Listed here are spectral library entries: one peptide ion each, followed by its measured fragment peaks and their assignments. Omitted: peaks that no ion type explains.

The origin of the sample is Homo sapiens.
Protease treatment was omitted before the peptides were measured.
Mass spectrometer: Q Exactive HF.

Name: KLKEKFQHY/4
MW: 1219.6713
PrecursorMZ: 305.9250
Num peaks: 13
86.097 366 immonium L/I
110.072 475 immonium H
120.081 434 immonium F
136.076 999 immonium Y
182.081 216 y(1)
225.160 75 b(2)-NH3
242.186 68 b(2)
319.140 124 y(2)
413.193 43 internal FQH
430.172 117 y(3)-NH3
594.265 82 y(4)
833.396 77 y(6)-H2O
979.495 90 y(7)
Estimated confidence: 99%

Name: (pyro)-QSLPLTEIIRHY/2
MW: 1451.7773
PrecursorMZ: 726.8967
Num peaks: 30
136.076 86 immonium Y
183.150 287 internal LP-CO
211.145 124 internal LP
231.098 21 internal TE
294.182 99 internal PLT-H2O
301.130 22 y(2)-H2O
312.193 120 internal PLT
319.140 177 y(2)
381.214 82 a(4)
409.209 274 b(4)
441.235 71 internal PLTE
475.242 255 y(3)
494.299 86 a(5)
512.320 23 internal EIIR
522.294 125 b(5)
588.326 238 y(4)
605.328 60 b(6)-H2O
623.341 46 b(6)
627.866 21 y(10)^2
701.411 345 y(5)
734.374 97 b(7)-H2O
812.442 25 y(6)-H2O
830.453 407 y(6)
913.487 32 y(7)-H2O
931.501 999 y(7)
1044.587 250 y(8)
1123.629 104 y(9)-H2O
1134.651 284 b(10)
1141.635 887 y(9)
1452.787 888 prec
Estimated confidence: 99%